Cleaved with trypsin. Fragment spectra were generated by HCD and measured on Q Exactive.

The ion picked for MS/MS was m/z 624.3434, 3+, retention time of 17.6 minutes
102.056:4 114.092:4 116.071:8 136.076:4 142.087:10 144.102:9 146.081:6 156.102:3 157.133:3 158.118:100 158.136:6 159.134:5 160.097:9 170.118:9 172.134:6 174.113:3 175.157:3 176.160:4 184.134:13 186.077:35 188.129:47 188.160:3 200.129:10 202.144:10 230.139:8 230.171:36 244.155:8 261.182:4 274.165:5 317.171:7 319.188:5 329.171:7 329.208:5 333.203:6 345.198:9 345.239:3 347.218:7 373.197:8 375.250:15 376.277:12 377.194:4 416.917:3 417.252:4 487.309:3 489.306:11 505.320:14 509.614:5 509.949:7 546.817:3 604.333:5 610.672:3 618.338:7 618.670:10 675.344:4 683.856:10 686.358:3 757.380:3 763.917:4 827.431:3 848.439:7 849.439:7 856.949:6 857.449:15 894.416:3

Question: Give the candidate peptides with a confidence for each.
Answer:
* (+229.16)-DYDRDK(+229.16)DEK(+229.16) (98%)

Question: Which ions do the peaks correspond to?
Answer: 230.17 = whole tag, 505.32 = y2, 376.28 = y1, 489.31 = y4²⁺, 618.67 = p-NH3³⁺, 683.86 = b7²⁺, 345.20 = b1, 244.16 = y2-H2O²⁺, 618.34 = p-H2O³⁺, 509.95 = y8³⁺ iso1, 509.61 = y8³⁺, 417.25 = y6³⁺ iso1, 763.92 = y8²⁺, 102.06 = Imm-E, 675.34 = b7-NH3²⁺, 136.08 = Imm-Y, 546.82 = y5²⁺, 894.42 = b5, 487.31 = y2-H2O, 416.92 = y6³⁺